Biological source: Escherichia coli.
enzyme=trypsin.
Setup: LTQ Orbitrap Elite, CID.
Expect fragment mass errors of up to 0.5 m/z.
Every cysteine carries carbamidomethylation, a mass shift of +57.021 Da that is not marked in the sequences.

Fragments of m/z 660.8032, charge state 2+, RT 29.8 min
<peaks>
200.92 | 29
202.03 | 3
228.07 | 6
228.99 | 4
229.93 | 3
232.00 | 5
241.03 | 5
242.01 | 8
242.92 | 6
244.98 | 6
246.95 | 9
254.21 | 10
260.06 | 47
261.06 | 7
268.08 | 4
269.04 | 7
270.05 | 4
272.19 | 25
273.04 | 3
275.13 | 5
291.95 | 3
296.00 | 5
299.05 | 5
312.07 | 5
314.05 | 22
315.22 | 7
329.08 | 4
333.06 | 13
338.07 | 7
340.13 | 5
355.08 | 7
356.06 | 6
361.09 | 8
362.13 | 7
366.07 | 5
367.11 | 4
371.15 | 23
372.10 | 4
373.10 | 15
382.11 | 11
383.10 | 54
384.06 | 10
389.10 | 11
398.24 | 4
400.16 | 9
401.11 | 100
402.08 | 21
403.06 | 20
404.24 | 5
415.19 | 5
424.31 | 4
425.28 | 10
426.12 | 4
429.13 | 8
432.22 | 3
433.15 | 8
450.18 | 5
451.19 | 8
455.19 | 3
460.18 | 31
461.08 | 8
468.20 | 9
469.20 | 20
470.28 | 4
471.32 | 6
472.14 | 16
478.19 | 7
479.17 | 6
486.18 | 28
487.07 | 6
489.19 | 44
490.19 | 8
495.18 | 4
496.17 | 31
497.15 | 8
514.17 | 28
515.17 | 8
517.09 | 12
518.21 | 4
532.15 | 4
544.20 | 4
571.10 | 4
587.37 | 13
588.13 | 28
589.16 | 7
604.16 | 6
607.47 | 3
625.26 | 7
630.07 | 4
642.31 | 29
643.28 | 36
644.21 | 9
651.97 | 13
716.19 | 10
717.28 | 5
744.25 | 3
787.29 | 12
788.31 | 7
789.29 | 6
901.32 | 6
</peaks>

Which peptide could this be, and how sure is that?
(pyro)-QYQNAEDTRGR
Confidence: firm, 99%
Runners-up: none close

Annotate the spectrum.
232.00,y2
246.95,a2
275.13,b2
371.15,y3-NH3
372.10,y3-NH3+i
460.18,y8^2
472.14,y4-NH3
489.19,y4
490.19,y4+i
517.09,b4
518.21,b4+i
571.10,b5-NH3
588.13,b5
589.16,b5+i
604.16,y5
651.97,precursor-H2O^2
787.29,y7-NH3
788.31,y7-NH3+i

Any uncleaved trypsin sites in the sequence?
1 (after R9).

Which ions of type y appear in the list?
y2, y4, y5 and y8.

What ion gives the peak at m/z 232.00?
The annotation at m/z 232.00 is y2, which stands for the last 2 residues (GR), charge 1+.